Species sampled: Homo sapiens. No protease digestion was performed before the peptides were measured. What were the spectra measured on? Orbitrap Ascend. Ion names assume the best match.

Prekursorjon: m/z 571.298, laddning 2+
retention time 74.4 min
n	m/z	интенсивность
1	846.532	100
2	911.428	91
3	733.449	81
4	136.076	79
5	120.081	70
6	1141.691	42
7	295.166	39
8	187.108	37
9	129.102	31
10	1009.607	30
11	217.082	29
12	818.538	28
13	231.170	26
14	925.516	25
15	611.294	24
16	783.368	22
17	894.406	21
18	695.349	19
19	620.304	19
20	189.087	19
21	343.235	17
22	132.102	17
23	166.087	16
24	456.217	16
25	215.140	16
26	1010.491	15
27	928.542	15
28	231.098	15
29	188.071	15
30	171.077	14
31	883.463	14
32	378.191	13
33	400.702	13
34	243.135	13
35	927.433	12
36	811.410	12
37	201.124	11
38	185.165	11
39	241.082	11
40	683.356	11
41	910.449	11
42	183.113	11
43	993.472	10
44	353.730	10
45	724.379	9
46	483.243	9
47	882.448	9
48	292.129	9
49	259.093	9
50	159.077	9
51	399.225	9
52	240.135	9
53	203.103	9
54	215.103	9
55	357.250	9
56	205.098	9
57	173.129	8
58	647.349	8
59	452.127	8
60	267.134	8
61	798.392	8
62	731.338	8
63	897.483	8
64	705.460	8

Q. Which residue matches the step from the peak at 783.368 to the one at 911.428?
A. The two peaks differ by 128.060; this matches glutamine (Q), residue mass 128.059.

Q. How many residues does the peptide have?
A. It contains 9 residues.

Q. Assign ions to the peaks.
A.
y1 132.10
y2 231.17
y7 925.52
b2 217.08
b5 620.30
b6 783.37
b7 911.43
b7(2+) 456.22
b8 1010.49
b7-17 894.41
b8-17 993.47
a2 189.09
imm. F 120.08
imm. Y 136.08

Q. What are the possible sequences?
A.
1) TDFKQYQVL 99%

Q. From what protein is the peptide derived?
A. Pre-mRNA-processing-splicing factor 8 (PRPF8, Q6P2Q9), residues 1440 to 1448.